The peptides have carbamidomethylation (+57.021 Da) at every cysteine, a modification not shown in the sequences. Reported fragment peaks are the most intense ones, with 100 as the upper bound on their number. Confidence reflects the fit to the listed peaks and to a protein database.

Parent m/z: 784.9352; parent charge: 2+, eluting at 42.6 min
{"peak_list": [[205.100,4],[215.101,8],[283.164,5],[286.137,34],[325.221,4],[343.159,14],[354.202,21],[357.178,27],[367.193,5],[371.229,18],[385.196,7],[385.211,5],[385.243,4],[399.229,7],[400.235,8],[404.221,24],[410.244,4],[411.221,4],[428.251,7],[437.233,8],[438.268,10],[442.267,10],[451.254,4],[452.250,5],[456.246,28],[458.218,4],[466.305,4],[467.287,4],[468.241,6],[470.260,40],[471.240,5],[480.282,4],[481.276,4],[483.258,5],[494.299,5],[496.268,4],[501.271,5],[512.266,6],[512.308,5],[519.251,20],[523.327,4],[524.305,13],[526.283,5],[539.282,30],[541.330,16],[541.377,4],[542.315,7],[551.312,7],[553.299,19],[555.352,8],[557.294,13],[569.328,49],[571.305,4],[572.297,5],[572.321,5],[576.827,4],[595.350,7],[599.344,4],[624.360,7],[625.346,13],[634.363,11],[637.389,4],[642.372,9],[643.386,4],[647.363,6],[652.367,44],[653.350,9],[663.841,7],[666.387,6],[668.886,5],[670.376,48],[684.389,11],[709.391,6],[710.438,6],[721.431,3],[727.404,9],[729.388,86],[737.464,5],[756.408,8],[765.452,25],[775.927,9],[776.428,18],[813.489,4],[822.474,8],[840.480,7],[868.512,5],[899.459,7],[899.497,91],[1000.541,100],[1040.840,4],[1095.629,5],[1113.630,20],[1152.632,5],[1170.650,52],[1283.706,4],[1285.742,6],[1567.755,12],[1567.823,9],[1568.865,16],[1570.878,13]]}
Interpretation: VDALGLTLGPIDAASR
Certainty: 99%
Chemical formula: C68H117N19O23
Theoretical neutral mass: 1567.8570 Da
Precursor mass error: -0.7 ppm
Protein: DegP/HtrA-family serine protease (CCNA_02846, A0A0H3CA51)
Protein positions: 433-448
Taxon: Caulobacter vibrioides
Measured neutral mass: 1567.856 Da
Marked peaks:
b2 215.101
b3 286.137
int DALG 357.178
a4 371.229
y8-NH3++ 385.196
int LGLT 385.243
b4 399.229
y4 404.221
a5 428.251
b5 456.246
int PIDAA 468.241
y5 519.251
a6 541.330
b6-H2O 551.312
b6 569.328
y12-H2O++ 576.827
y13++ 642.372
b7-H2O 652.367
y14-H2O++ 668.886
b7 670.376
y7 729.388
b8-H2O 765.452
parent-H2O++ 775.927
parent-NH3++ 776.428
b9-H2O 822.474
b9 840.480
y9 899.497
y10 1000.541
y11-H2O 1095.629
y11 1113.630
y12-H2O 1152.632
y12 1170.650
parent 1568.865

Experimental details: Taxon: Caulobacter vibrioides NA1000. Proteins were cut into peptides with trypsin. Data acquired on timsTOF Pro.